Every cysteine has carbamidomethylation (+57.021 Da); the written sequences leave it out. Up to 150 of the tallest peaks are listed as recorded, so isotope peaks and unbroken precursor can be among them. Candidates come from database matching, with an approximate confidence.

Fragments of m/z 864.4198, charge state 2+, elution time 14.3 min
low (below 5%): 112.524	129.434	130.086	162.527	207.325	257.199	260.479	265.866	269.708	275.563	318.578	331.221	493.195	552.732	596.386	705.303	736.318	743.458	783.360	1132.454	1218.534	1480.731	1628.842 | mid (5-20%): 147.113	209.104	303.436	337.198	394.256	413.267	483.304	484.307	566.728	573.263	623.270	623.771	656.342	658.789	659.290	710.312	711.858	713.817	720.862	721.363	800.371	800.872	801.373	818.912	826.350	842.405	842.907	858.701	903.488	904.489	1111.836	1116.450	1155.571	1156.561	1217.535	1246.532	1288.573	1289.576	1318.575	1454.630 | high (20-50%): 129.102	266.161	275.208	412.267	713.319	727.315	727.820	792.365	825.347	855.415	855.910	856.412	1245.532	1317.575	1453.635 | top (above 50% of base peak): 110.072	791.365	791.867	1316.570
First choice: TGEERHDCFLAHKK, confident
PTMs: only the fixed ones | Calculated mass: 1726.8209 Da | Mass error: +2.4 ppm | Bonds covered: 10 of 13 | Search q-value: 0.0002 | Precursor neutral mass: 1726.825 Da
Peak identities: 791.365 (b13++); 791.867 (b13++ iso1); 110.072 (imm H); 1316.570 (b11+); 1317.575 (b11+ iso1); 266.161 (int. HK); 792.365 (b13++ iso2); 825.347 (b7+); 129.102 (y1-H2O+); 275.208 (y2+); 855.415 (parent-H2O++); 855.910 (parent-H2O++ iso1); 412.267 (y3+); 727.820 (b12++ iso1); 1453.635 (b12+); 1245.532 (b10+); 727.315 (b12++); 856.412 (parent-H2O++ iso2); 1454.630 (b12+ iso1); 659.290 (b11++ iso1); 903.488 (y7+); 566.728 (b9++); 1288.573 (a11+); 483.304 (y4+); 720.862 (y11++); 623.270 (b10++); 721.363 (y11++ iso1); 658.789 (b11++); 826.350 (b7+ iso1); 147.113 (y1+); 623.771 (b10++ iso1); 1246.532 (b10+ iso1); 904.489 (y7+ iso1); 1155.571 (y9+); 1289.576 (a11+ iso1); 573.263 (b5+); 209.104 (int. AH); 1217.535 (a10+); 337.198 (int. AHK); 711.858 (y11-H2O++); 413.267 (y3+ iso1); 1318.575 (b11+ iso2); 394.256 (y3-H2O+); 484.307 (y4+ iso1); 656.342 (y10++); 1218.534 (a10+ iso1); 596.386 (y5+); 743.458 (y6+); 493.195 (b8++); 1132.454 (b9+); 257.199 (y2-H2O+); 130.086 (y1-NH3+)

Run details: Enzymatic digestion was performed using trypsin. Instrument of acquisition: Q Exactive HF-X.